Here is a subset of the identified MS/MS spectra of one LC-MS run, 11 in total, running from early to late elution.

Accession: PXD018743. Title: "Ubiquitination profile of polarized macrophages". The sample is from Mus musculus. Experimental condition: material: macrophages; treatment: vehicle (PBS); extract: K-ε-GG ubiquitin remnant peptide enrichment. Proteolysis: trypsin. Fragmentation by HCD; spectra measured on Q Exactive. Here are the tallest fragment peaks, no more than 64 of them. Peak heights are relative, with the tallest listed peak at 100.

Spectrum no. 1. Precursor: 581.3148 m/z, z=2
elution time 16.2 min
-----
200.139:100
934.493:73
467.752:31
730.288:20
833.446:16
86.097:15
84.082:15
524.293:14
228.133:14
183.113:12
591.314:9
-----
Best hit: NITK[GG]QTQSK, 95%
PTMs: a diglycine remnant of ubiquitin on K4
Error: +0.1 ppm
Share of listed intensity explained: 90%
Bond coverage: 4 of 8
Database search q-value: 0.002
Order not fixed by the main ion series: Q5-K9
Identified fragments:
-----
200.139:100 = a2
934.493:73 = y7
467.752:31 = y7^2
730.288:20 = ?
833.446:16 = y6
86.097:15 = imm. L/I
84.082:15 = imm. K-17
524.293:14 = y8^2
228.133:14 = b2
183.113:12 = ?
591.314:9 = y5
-----

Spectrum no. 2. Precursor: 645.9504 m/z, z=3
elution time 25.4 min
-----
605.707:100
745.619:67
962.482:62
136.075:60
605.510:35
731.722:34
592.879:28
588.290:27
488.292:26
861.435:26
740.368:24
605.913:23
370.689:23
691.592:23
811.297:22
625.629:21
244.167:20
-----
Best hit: QHC[Carbamidomethyl]C[Carbamidomethyl]PAGYTC[Carbamidomethyl]NVK[GG]AR, 90%
PTMs: carbamidomethylation on C3, carbamidomethylation on C4, carbamidomethylation on C10 and a diglycine remnant of ubiquitin on K13
Error: -0.2 ppm
Share of listed intensity explained: 32%
Bond coverage: 4 of 14
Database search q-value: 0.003
Organism: Mus musculus
Order not fixed by the main ion series: Q1-G7, C10-V12, K13-R15
Identified fragments:
-----
605.707:100 = ?
745.619:67 = ?
962.482:62 = y7
136.075:60 = imm. Y
605.510:35 = ?
731.722:34 = ?
592.879:28 = ?
588.290:27 = ?
488.292:26 = y3
861.435:26 = y6
740.368:24 = ?
605.913:23 = ?
370.689:23 = ?
691.592:23 = ?
811.297:22 = b7
625.629:21 = ?
244.167:20 = ?
-----

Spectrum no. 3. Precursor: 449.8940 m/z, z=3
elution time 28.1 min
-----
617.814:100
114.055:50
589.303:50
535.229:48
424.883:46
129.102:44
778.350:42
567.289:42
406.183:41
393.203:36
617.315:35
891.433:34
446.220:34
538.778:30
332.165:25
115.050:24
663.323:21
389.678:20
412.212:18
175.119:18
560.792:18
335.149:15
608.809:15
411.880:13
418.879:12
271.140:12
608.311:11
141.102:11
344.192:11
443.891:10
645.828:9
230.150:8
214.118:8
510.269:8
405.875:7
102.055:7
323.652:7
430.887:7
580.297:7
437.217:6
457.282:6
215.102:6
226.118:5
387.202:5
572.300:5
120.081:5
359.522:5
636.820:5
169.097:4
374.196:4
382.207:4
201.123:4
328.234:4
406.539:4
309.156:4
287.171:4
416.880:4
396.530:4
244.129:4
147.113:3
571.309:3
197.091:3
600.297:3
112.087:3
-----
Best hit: [Acetyl]-ATK[GG]IDKEAC[Carbamidomethyl]R, 99%
PTMs: acetylation on the N-terminus, a diglycine remnant of ubiquitin on K3 and carbamidomethylation on C9
Error: -0.8 ppm
Share of listed intensity explained: 55%
Bond coverage: 9 of 9
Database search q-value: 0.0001
Organism: Mus musculus
Order not fixed by the main ion series: none
Identified fragments:
-----
617.814:100 = y9^2
114.055:50 = b1
589.303:50 = ?
535.229:48 = y4
424.883:46 = ?
129.102:44 = ?
778.350:42 = y6
567.289:42 = y8^2
406.183:41 = y3
393.203:36 = ?
617.315:35 = ?
891.433:34 = y7
446.220:34 = y7^2
538.778:30 = ?
332.165:25 = y5^2
115.050:24 = ?
663.323:21 = y5
389.678:20 = y6^2
412.212:18 = y9^3
175.119:18 = y1
560.792:18 = ?
335.149:15 = y2
608.809:15 = y9-18^2
411.880:13 = ?
418.879:12 = ?
271.140:12 = ?
608.311:11 = ?
141.102:11 = ?
344.192:11 = internal-TK[GG]
443.891:10 = precursor-18^3
645.828:9 = ?
230.150:8 = ?
214.118:8 = ?
510.269:8 = ?
405.875:7 = ?
102.055:7 = imm. E
323.652:7 = y5-17^2
430.887:7 = ?
580.297:7 = ?
437.217:6 = y7-18^2
457.282:6 = ?
215.102:6 = b2
226.118:5 = ?
387.202:5 = ?
572.300:5 = internal-TK[GG]ID
120.081:5 = ?
359.522:5 = ?
636.820:5 = ?
169.097:4 = ?
374.196:4 = ?
382.207:4 = ?
201.123:4 = ?
328.234:4 = ?
406.539:4 = ?
309.156:4 = ?
287.171:4 = ?
416.880:4 = ?
396.530:4 = ?
244.129:4 = internal-DK
147.113:3 = ?
571.309:3 = ?
197.091:3 = b2-18
600.297:3 = ?
112.087:3 = imm. R-17
-----

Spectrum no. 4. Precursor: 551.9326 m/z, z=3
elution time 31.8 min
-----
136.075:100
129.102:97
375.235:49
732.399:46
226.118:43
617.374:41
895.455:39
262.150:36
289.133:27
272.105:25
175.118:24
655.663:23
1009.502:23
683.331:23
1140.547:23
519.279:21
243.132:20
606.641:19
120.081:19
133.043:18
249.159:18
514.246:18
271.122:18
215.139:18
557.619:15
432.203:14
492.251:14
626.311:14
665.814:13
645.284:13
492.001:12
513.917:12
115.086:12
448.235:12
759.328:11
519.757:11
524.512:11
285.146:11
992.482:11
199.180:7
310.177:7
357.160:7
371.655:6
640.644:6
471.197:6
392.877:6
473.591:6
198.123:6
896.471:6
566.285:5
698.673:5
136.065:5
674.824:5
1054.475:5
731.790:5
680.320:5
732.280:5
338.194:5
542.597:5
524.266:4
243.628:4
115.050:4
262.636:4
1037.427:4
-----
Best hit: C[Carbamidomethyl]KPQMNYDK[GG]LSR, 95%
PTMs: carbamidomethylation on C1 and a diglycine remnant of ubiquitin on K9
Error: -0.2 ppm
Share of listed intensity explained: 57%
Bond coverage: 9 of 11
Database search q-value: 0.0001
Order not fixed by the main ion series: C1-K2, P3-Q4
Identified fragments:
-----
136.075:100 = imm. Y
129.102:97 = ?
375.235:49 = y3
732.399:46 = y5
226.118:43 = internal-PQ
617.374:41 = y4
895.455:39 = y6
262.150:36 = y2
289.133:27 = b2
272.105:25 = b2-17
175.118:24 = y1
655.663:23 = ?
1009.502:23 = y7
683.331:23 = y10^2
1140.547:23 = y8
519.279:21 = ?
243.132:20 = ?
606.641:19 = ?
120.081:19 = ?
133.043:18 = a1
249.159:18 = ?
514.246:18 = b4
271.122:18 = b2-18
215.139:18 = ?
557.619:15 = ?
432.203:14 = ?
492.251:14 = ?
626.311:14 = ?
665.814:13 = ?
645.284:13 = b5
492.001:12 = ?
513.917:12 = ?
115.086:12 = ?
448.235:12 = y6^2
759.328:11 = b6
519.757:11 = ?
524.512:11 = ?
285.146:11 = ?
992.482:11 = y7-17
199.180:7 = ?
310.177:7 = ?
357.160:7 = internal-PQM
371.655:6 = b6-17^2
640.644:6 = ?
471.197:6 = ?
392.877:6 = ?
473.591:6 = ?
198.123:6 = internal-PQ-28
896.471:6 = ?
566.285:5 = ?
698.673:5 = ?
136.065:5 = b2-18^2
674.824:5 = y10-17^2
1054.475:5 = ?
731.790:5 = ?
680.320:5 = ?
732.280:5 = ?
338.194:5 = ?
542.597:5 = ?
524.266:4 = ?
243.628:4 = ?
115.050:4 = ?
262.636:4 = ?
1037.427:4 = b8
-----

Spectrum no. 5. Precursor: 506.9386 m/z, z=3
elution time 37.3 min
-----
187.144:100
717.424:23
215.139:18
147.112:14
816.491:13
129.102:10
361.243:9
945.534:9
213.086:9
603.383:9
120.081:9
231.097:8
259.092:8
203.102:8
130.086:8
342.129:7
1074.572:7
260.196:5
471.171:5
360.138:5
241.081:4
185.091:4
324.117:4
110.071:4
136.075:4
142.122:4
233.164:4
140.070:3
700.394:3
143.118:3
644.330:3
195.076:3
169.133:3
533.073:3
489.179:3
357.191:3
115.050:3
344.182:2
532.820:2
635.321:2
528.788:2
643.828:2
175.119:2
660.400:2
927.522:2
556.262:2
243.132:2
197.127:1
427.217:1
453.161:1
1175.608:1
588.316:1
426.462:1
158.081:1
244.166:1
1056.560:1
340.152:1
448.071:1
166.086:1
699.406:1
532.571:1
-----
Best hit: TIETEEVNK[GG]TLK, 99%
PTMs: a diglycine remnant of ubiquitin on K9
Error: +0.2 ppm
Share of listed intensity explained: 80%
Bond coverage: 10 of 11
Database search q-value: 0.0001
Order not fixed by the main ion series: T1-I2
Identified fragments:
-----
187.144:100 = a2
717.424:23 = y5
215.139:18 = b2
147.112:14 = y1
816.491:13 = y6
129.102:10 = y1-18
361.243:9 = y3
945.534:9 = y7
213.086:9 = internal-ET-18
603.383:9 = y4
120.081:9 = ?
231.097:8 = internal-ET
259.092:8 = internal-EE
203.102:8 = internal-ET-28
130.086:8 = y1-17
342.129:7 = internal-ETE-18
1074.572:7 = y8
260.196:5 = y2
471.171:5 = ?
360.138:5 = internal-ETE
241.081:4 = internal-EE-18
185.091:4 = ?
324.117:4 = ?
110.071:4 = ?
136.075:4 = ?
142.122:4 = ?
233.164:4 = ?
140.070:3 = ?
700.394:3 = y5-17
143.118:3 = ?
644.330:3 = y10-18^2 iso1
195.076:3 = ?
169.133:3 = ?
533.073:3 = ?
489.179:3 = internal-ETEE
357.191:3 = ?
115.050:3 = ?
344.182:2 = b3
532.820:2 = ?
635.321:2 = ?
528.788:2 = y8-18^2
643.828:2 = y10-18^2
175.119:2 = ?
660.400:2 = ?
927.522:2 = y7-18
556.262:2 = b5-18
243.132:2 = internal-IE
197.127:1 = b2-18
427.217:1 = b4-18
453.161:1 = ?
1175.608:1 = ?
588.316:1 = y9^2
426.462:1 = ?
158.081:1 = ?
244.166:1 = ?
1056.560:1 = y8-18
340.152:1 = ?
448.071:1 = ?
166.086:1 = ?
699.406:1 = y5-18
532.571:1 = ?
-----

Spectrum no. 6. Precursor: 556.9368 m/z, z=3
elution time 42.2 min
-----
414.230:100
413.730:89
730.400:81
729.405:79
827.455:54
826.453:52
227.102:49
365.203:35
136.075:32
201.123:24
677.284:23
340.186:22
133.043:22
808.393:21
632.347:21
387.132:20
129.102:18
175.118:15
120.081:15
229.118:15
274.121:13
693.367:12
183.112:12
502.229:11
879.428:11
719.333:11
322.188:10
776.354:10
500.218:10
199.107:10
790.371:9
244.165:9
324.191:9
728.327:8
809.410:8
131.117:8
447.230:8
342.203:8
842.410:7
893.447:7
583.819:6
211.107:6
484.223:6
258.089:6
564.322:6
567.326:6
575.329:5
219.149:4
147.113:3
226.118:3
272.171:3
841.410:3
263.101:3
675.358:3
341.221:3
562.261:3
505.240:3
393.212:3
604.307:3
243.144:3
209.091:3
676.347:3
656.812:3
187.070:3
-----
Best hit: NKFDVDAADEK[GG]FR, 90%
PTMs: a diglycine remnant of ubiquitin on K11
Error: -1.1 ppm
Share of listed intensity explained: 12%
Bond coverage: 10 of 12
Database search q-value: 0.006
Organism: Mus musculus
Order not fixed by the main ion series: N1-K2, F3-D4
Identified fragments:
-----
414.230:100 = ?
413.730:89 = ?
730.400:81 = ?
729.405:79 = ?
827.455:54 = ?
826.453:52 = ?
227.102:49 = ?
365.203:35 = ?
136.075:32 = ?
201.123:24 = ?
677.284:23 = ?
340.186:22 = ?
133.043:22 = ?
808.393:21 = y5
632.347:21 = ?
387.132:20 = ?
129.102:18 = ?
175.118:15 = y1
120.081:15 = imm. F
229.118:15 = ?
274.121:13 = ?
693.367:12 = y4
183.112:12 = ?
502.229:11 = ?
879.428:11 = y6
719.333:11 = b6
322.188:10 = y2
776.354:10 = ?
500.218:10 = ?
199.107:10 = ?
790.371:9 = b7
244.165:9 = ?
324.191:9 = ?
728.327:8 = ?
809.410:8 = ?
131.117:8 = ?
447.230:8 = ?
342.203:8 = ?
842.410:7 = ?
893.447:7 = ?
583.819:6 = ?
211.107:6 = ?
484.223:6 = ?
258.089:6 = ?
564.322:6 = y3
567.326:6 = ?
575.329:5 = ?
219.149:4 = ?
147.113:3 = ?
226.118:3 = b2-17
272.171:3 = ?
841.410:3 = ?
263.101:3 = ?
675.358:3 = y4-18
341.221:3 = ?
562.261:3 = ?
505.240:3 = b4
393.212:3 = ?
604.307:3 = b5
243.144:3 = b2
209.091:3 = ?
676.347:3 = ?
656.812:3 = ?
187.070:3 = ?
-----

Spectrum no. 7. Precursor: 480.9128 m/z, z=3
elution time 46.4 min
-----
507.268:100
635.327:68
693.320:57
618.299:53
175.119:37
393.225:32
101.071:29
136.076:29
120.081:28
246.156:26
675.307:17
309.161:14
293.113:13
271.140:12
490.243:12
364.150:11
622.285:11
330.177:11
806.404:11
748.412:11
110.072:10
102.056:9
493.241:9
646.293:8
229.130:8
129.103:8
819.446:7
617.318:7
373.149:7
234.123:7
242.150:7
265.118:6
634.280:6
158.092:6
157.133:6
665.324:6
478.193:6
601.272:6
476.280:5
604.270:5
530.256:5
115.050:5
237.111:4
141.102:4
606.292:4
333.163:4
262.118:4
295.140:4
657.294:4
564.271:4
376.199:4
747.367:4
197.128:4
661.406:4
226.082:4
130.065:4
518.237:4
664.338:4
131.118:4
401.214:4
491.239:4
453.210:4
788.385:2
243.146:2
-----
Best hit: SK[GG]YEALQNFAR, 99%
PTMs: a diglycine remnant of ubiquitin on K2
Error: +0.6 ppm
Share of listed intensity explained: 78%
Bond coverage: 9 of 10
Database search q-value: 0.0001
Organism: Mus musculus
Order not fixed by the main ion series: S1-K2
Identified fragments:
-----
507.268:100 = y4
635.327:68 = y5
693.320:57 = b5
618.299:53 = y5-17
175.119:37 = y1
393.225:32 = y3
101.071:29 = imm. Q
136.076:29 = imm. Y
120.081:28 = imm. F
246.156:26 = y2
675.307:17 = b5-18
309.161:14 = ?
293.113:13 = internal-YE
271.140:12 = ?
490.243:12 = y4-17
364.150:11 = internal-YEA
622.285:11 = b4
330.177:11 = b2
806.404:11 = b6
748.412:11 = y6
110.072:10 = ?
102.056:9 = imm. E
493.241:9 = b3
646.293:8 = ?
229.130:8 = y2-17
129.103:8 = ?
819.446:7 = y7
617.318:7 = ?
373.149:7 = ?
234.123:7 = internal-NF-28
242.150:7 = internal-LQ
265.118:6 = internal-YE-28
634.280:6 = ?
158.092:6 = y1-17
157.133:6 = ?
665.324:6 = a5
478.193:6 = ?
601.272:6 = ?
476.280:5 = ?
604.270:5 = b4-18
530.256:5 = ?
115.050:5 = ?
237.111:4 = ?
141.102:4 = ?
606.292:4 = internal-K[GG]YEA
333.163:4 = ?
262.118:4 = internal-NF
295.140:4 = ?
657.294:4 = ?
564.271:4 = ?
376.199:4 = y3-17
747.367:4 = ?
197.128:4 = ?
661.406:4 = ?
226.082:4 = ?
130.065:4 = ?
518.237:4 = ?
664.338:4 = ?
131.118:4 = ?
401.214:4 = ?
491.239:4 = ?
453.210:4 = ?
788.385:2 = ?
243.146:2 = ?
-----

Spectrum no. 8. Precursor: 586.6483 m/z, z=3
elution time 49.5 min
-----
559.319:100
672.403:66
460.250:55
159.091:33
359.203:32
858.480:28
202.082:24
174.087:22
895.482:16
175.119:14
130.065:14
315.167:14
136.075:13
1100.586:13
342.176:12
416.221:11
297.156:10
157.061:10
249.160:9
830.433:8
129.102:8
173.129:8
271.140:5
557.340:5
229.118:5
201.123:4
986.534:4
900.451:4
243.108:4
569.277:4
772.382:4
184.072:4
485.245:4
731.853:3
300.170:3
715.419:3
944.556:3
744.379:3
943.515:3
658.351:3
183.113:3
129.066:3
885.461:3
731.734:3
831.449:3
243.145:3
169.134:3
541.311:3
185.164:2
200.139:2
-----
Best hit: NSITK[GG]NQWLVTPSR, 99%
PTMs: a diglycine remnant of ubiquitin on K5
Error: +0.6 ppm
Share of listed intensity explained: 76%
Bond coverage: 10 of 13
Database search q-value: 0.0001
Organism: Mus musculus
Order not fixed by the main ion series: N1-S2, T4-K5, P12-S13
Identified fragments:
-----
559.319:100 = y5
672.403:66 = y6
460.250:55 = y4
159.091:33 = imm. W
359.203:32 = y3
858.480:28 = y7
202.082:24 = b2
174.087:22 = a2
895.482:16 = ?
175.119:14 = y1
130.065:14 = ?
315.167:14 = b3
136.075:13 = ?
1100.586:13 = y9
342.176:12 = y3-17
416.221:11 = ?
297.156:10 = b3-18
157.061:10 = ?
249.160:9 = ?
830.433:8 = ?
129.102:8 = ?
173.129:8 = internal-SI-28
271.140:5 = ?
557.340:5 = ?
229.118:5 = ?
201.123:4 = internal-SI
986.534:4 = y8
900.451:4 = b7
243.108:4 = internal-NQ
569.277:4 = ?
772.382:4 = ?
184.072:4 = b2-18
485.245:4 = internal-K[GG]NQ
731.853:3 = ?
300.170:3 = internal-WL
715.419:3 = ?
944.556:3 = ?
744.379:3 = ?
943.515:3 = ?
658.351:3 = b5
183.113:3 = internal-SI-18
129.066:3 = ?
885.461:3 = ?
731.734:3 = ?
831.449:3 = ?
243.145:3 = ?
169.134:3 = ?
541.311:3 = y5-18
185.164:2 = ?
200.139:2 = ?
-----

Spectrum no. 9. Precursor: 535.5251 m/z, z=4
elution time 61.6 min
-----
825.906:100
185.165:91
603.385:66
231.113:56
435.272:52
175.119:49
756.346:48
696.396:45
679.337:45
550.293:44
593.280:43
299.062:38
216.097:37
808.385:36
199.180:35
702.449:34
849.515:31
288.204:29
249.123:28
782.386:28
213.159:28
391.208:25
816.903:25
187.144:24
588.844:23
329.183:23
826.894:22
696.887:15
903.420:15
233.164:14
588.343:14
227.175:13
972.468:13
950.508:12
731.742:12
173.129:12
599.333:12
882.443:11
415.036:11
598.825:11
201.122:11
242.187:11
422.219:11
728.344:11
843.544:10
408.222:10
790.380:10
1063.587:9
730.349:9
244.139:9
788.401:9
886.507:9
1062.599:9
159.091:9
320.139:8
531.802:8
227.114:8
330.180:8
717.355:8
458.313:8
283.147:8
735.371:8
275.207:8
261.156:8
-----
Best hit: EFVISDRK[GG]ELEEDFIR, 99%
PTMs: a diglycine remnant of ubiquitin on K8
Error: +3.2 ppm
Share of listed intensity explained: 31%
Bond coverage: 9 of 15
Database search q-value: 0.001
Organism: Mus musculus
Order not fixed by the main ion series: E1-V3, D6-L10
Identified fragments:
-----
825.906:100 = y12^2
185.165:91 = ?
603.385:66 = ?
231.113:56 = ?
435.272:52 = y3
175.119:49 = y1
756.346:48 = ?
696.396:45 = ?
679.337:45 = y5
550.293:44 = y4
593.280:43 = ?
299.062:38 = ?
216.097:37 = ?
808.385:36 = y6
199.180:35 = ?
702.449:34 = ?
849.515:31 = ?
288.204:29 = y2
249.123:28 = a2
782.386:28 = y11^2
213.159:28 = ?
391.208:25 = ?
816.903:25 = y12-18^2
187.144:24 = ?
588.844:23 = ?
329.183:23 = ?
826.894:22 = ?
696.887:15 = ?
903.420:15 = ?
233.164:14 = ?
588.343:14 = ?
227.175:13 = ?
972.468:13 = ?
950.508:12 = ?
731.742:12 = ?
173.129:12 = ?
599.333:12 = ?
882.443:11 = y13^2
415.036:11 = ?
598.825:11 = ?
201.122:11 = ?
242.187:11 = ?
422.219:11 = ?
728.344:11 = ?
843.544:10 = ?
408.222:10 = ?
790.380:10 = y6-18
1063.587:9 = ?
730.349:9 = ?
244.139:9 = ?
788.401:9 = ?
886.507:9 = ?
1062.599:9 = ?
159.091:9 = ?
320.139:8 = ?
531.802:8 = ?
227.114:8 = ?
330.180:8 = ?
717.355:8 = ?
458.313:8 = ?
283.147:8 = ?
735.371:8 = ?
275.207:8 = ?
261.156:8 = ?
-----

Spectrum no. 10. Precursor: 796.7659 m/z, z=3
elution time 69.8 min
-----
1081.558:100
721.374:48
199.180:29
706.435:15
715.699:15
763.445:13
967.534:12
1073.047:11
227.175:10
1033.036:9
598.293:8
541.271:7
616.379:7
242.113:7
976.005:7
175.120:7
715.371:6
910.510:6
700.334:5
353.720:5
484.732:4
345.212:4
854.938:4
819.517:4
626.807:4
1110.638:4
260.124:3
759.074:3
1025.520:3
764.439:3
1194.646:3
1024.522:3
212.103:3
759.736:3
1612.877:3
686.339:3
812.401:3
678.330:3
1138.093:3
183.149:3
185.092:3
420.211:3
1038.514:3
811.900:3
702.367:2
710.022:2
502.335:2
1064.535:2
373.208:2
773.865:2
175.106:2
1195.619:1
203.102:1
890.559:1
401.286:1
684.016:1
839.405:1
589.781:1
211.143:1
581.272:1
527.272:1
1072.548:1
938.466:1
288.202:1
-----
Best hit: ILPNK[GG]NRDELNGFFNTLIR, 99%
PTMs: a diglycine remnant of ubiquitin on K5
Error: +2.0 ppm
Share of listed intensity explained: 67%
Bond coverage: 15 of 18
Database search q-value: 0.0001
Organism: Mus musculus
Order not fixed by the main ion series: N6-E9
Identified fragments:
-----
1081.558:100 = y9
721.374:48 = y17^3
199.180:29 = a2
706.435:15 = ?
715.699:15 = ?
763.445:13 = y6
967.534:12 = y8
1073.047:11 = y17-17^2
227.175:10 = b2
1033.036:9 = y16^2
598.293:8 = ?
541.271:7 = ?
616.379:7 = y5
242.113:7 = ?
976.005:7 = y15^2
175.120:7 = y1
715.371:6 = ?
910.510:6 = y7
700.334:5 = ?
353.720:5 = ?
484.732:4 = ?
345.212:4 = ?
854.938:4 = y14^2
819.517:4 = ?
626.807:4 = ?
1110.638:4 = ?
260.124:3 = ?
759.074:3 = ?
1025.520:3 = ?
764.439:3 = ?
1194.646:3 = b9
1024.522:3 = y16-17^2
212.103:3 = internal-PN
759.736:3 = ?
1612.877:3 = ?
686.339:3 = ?
812.401:3 = ?
678.330:3 = ?
1138.093:3 = y18^2
183.149:3 = internal-LP-28
185.092:3 = ?
420.211:3 = ?
1038.514:3 = ?
811.900:3 = ?
702.367:2 = b11-18^2
710.022:2 = ?
502.335:2 = y4
1064.535:2 = y9-17
373.208:2 = ?
773.865:2 = ?
175.106:2 = ?
1195.619:1 = ?
203.102:1 = ?
890.559:1 = ?
401.286:1 = y3
684.016:1 = ?
839.405:1 = internal-PNK[GG]NRD
589.781:1 = ?
211.143:1 = internal-LP
581.272:1 = ?
527.272:1 = ?
1072.548:1 = y17-18^2
938.466:1 = ?
288.202:1 = y2
-----

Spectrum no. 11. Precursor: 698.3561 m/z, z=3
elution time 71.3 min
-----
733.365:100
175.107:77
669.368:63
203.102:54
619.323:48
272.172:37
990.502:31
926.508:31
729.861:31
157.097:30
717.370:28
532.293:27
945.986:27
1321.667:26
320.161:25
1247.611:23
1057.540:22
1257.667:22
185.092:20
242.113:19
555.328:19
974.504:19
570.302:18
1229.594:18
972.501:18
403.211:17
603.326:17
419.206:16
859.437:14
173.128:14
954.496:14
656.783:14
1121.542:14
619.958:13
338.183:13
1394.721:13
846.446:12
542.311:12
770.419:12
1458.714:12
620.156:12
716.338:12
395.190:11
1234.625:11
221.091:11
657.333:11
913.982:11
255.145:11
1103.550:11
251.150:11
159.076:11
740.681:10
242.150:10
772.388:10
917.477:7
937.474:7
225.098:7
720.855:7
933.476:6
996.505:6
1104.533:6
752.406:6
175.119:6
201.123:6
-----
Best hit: TTGYVIHSLMGSINSIM[Oxidation]PR, 99%
PTMs: oxidation on M17
Error: +0.9 ppm
Share of listed intensity explained: 80%
Bond coverage: 16 of 18
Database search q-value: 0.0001
Organism: Mus musculus
Order not fixed by the main ion series: Y4-I6
Identified fragments:
-----
733.365:100 = y6
175.107:77 = a2
669.368:63 = y6-64
203.102:54 = b2
619.323:48 = y5
272.172:37 = y2
990.502:31 = y9
926.508:31 = y9-64
729.861:31 = y13^2
157.097:30 = ?
717.370:28 = ?
532.293:27 = y4
945.986:27 = y17^2
1321.667:26 = y12
320.161:25 = internal-GYV
1247.611:23 = b12
1057.540:22 = y10-64
1257.667:22 = y12-64
185.092:20 = b2-18
242.113:19 = b3-18
555.328:19 = y5-64
974.504:19 = ?
570.302:18 = ?
1229.594:18 = b12-18
972.501:18 = b9
403.211:17 = ?
603.326:17 = ?
419.206:16 = y3
859.437:14 = b8
173.128:14 = internal-SL-28
954.496:14 = b9-18
656.783:14 = ?
1121.542:14 = y10
619.958:13 = ?
338.183:13 = internal-IHS
1394.721:13 = y13-64
846.446:12 = y7
542.311:12 = ?
770.419:12 = ?
1458.714:12 = y13
620.156:12 = ?
716.338:12 = y6-17
395.190:11 = ?
1234.625:11 = y11
221.091:11 = internal-GY
657.333:11 = ?
913.982:11 = y17-64^2
255.145:11 = y2-17
1103.550:11 = b10
251.150:11 = internal-IH
159.076:11 = internal-TG
740.681:10 = ?
242.150:10 = ?
772.388:10 = b7
917.477:7 = y16^2
937.474:7 = y17-17^2
225.098:7 = internal-HS
720.855:7 = y13-18^2
933.476:6 = y8
996.505:6 = y18^2
1104.533:6 = ?
752.406:6 = ?
175.119:6 = y1
201.123:6 = internal-SL
-----